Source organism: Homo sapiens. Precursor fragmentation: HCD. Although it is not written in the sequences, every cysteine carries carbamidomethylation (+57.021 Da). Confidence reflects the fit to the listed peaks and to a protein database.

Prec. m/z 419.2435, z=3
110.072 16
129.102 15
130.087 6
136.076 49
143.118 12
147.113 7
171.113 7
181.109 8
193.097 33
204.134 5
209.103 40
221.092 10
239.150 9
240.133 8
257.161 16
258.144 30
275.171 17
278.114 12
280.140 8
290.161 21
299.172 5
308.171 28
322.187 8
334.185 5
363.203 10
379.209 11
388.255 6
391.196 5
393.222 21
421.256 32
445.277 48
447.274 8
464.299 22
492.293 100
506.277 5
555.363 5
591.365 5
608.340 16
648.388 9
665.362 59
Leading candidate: HAVLAVGYGIQK (99%)
Mods: none | Theoretical neutral mass: 1254.7085 Da | Matched intensity: 86% | Cleavages seen: 10 of 11 | Taxon: Homo sapiens
Peak annotations:
ion	m/z
b5	492.29
y6	665.36
imm(Y)	136.08
y4	445.28
b2	209.10
int(GY-CO)	193.10
b4	421.26
y2-NH3	258.14
b3	308.17
a5	464.30
b3-H2O	290.16
y2	275.17
y5	608.34
imm(H)	110.07
y2-H2O	257.16
y1-H2O	129.10
int(AV-CO)	143.12
int(GYG)	278.11
int(GY)	221.09
b7	648.39
a2	181.11
int(AV)	171.11
y1	147.11
y3	388.26
y1-NH3	130.09
b6	591.37
int(GIQ)	299.17
int(AVGY)	391.20